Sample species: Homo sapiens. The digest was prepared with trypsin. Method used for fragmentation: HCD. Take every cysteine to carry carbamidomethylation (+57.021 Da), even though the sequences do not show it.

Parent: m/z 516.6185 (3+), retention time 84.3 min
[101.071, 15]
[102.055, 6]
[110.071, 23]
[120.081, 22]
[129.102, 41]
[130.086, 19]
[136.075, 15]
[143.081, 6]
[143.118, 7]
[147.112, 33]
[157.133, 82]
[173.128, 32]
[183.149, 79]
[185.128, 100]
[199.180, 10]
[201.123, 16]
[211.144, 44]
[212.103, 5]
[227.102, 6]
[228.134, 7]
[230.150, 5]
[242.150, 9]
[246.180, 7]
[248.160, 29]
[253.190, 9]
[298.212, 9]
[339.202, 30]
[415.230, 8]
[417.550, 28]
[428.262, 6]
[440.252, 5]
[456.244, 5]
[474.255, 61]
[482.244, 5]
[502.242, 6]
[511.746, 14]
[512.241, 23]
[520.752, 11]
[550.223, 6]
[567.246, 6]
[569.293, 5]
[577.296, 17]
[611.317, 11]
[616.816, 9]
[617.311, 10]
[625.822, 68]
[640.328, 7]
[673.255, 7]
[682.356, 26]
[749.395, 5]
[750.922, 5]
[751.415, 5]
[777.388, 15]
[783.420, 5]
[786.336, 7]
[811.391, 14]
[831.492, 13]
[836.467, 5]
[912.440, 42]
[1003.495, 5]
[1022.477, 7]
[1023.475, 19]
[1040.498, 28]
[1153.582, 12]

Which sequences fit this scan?
ALIPLQTEAHPETK
Confidence: confident

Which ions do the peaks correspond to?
[(185.128, "b2"), (157.133, "a2"), (183.149, "internal-IP-CO"), (625.822, "y11++"), (474.255, "y4"), (211.144, "internal-IP"), (912.440, "y8"), (129.102, "y1-H2O"), (147.112, "y1"), (339.202, "internal-PLQ"), (248.160, "y2"), (1040.498, "y9"), (417.550, "y11+++"), (682.356, "y6"), (110.071, "immonium H"), (512.241, "y9-NH3++"), (1023.475, "y9-NH3"), (130.086, "y1-NH3"), (577.296, "y10++"), (101.071, "immonium Q"), (511.746, "y9-H2O++"), (811.391, "y7"), (1153.582, "y10"), (520.752, "y9++"), (611.317, "y5"), (617.311, "y11-NH3++"), (616.816, "y11-H2O++"), (242.150, "internal-LQ"), (298.212, "b3"), (640.328, "internal-PLQTEA"), (102.055, "immonium E"), (227.102, "internal-PE"), (569.293, "internal-PLQTE"), (456.244, "y4-H2O"), (440.252, "internal-PLQT"), (230.150, "y2-H2O")]